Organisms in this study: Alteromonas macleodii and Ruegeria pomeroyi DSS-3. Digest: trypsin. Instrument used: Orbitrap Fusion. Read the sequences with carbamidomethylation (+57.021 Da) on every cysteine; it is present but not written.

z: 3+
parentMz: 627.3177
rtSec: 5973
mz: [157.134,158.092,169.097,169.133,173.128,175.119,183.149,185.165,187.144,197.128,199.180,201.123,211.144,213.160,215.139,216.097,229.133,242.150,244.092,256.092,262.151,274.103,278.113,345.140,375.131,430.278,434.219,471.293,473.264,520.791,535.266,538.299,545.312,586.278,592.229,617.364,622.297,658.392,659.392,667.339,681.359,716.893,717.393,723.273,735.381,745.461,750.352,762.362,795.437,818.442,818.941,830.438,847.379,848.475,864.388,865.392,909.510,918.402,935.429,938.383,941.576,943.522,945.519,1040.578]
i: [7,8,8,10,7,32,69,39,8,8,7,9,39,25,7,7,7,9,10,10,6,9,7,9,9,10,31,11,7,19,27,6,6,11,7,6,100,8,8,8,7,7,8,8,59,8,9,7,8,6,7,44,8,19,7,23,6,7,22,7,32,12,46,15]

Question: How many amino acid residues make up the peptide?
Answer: 17 amino acid residues.

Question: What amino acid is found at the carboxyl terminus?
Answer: Residue: arginine (R).

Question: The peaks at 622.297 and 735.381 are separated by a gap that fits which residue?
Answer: The observed gap, 113.084, agrees with the residue mass of leucine or isoleucine (L/I), 113.084.

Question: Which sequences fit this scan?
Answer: VLMDQYNAPLISTGMAR (99%)

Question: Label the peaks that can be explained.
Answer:
158.09 y1-NH3+
169.10 internal AP
173.13 internal IS-CO
175.12 y1+
183.15 internal PL-CO
185.17 a2+
201.12 internal IS
211.14 internal PL
213.16 b2+
216.10 internal DQ-CO
229.13 y2-NH3+
244.09 internal DQ
278.11 internal YN
375.13 internal MDQ
434.22 y4+
473.26 y9++
535.27 y5+
622.30 y6+
735.38 y7+
750.35 b6+
864.39 b7+
918.40 b8-NH3+
935.43 b8+
945.52 y9+